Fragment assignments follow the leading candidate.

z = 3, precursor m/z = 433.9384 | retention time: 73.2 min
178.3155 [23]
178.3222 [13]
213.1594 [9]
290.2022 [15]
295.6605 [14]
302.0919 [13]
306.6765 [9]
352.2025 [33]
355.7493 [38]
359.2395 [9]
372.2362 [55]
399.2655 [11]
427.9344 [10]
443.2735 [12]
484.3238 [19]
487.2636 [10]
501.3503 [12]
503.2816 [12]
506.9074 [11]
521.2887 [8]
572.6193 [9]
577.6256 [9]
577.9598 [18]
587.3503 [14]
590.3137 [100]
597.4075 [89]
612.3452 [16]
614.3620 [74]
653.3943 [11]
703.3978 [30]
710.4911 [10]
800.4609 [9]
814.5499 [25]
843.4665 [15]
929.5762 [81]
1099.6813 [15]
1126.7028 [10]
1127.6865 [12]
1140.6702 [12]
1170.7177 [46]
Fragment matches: y6 590.3137 | b5 597.4075 | c8 929.5762 | z4 372.2362 | c11 1170.7177 | b6++ 355.7493 | y7++ 352.2025 | y7 703.3978 | c7 814.5499 | b4 484.3238 | c10 1099.6813 | b5-H2O++ 290.2022 | y6++ 295.6605 | z11 1127.6865 | c4 501.3503 | y5 503.2816 | b7++ 399.2655 | precursor-H2O+++ 427.9344 | z5 487.2636 | b6 710.4911 | z8 800.4609
Candidate: RLITLISDAVAK - 99%
Modified residues: none | Formula: C58H106N16O17 | Calculated monoisotopic mass: 1298.7922 Da | Matched intensity: 69% | Cleavages seen: 8 of 11 | Precursor neutral mass: 1298.793 Da | Residues the ladder does not order: L2-T4, A9-V10

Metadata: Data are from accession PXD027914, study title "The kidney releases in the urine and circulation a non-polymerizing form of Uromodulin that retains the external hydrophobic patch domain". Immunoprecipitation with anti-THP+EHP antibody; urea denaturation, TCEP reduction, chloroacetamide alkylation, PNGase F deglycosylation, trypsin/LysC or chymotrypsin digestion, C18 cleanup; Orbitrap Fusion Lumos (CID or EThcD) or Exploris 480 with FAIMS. The sample: organism: Homo sapiens; method: Orbitrap Fusion Lumos, trypsin digest, EThcD. The proteins were cleaved with trypsin. Spectra were acquired by EThcD fragmentation.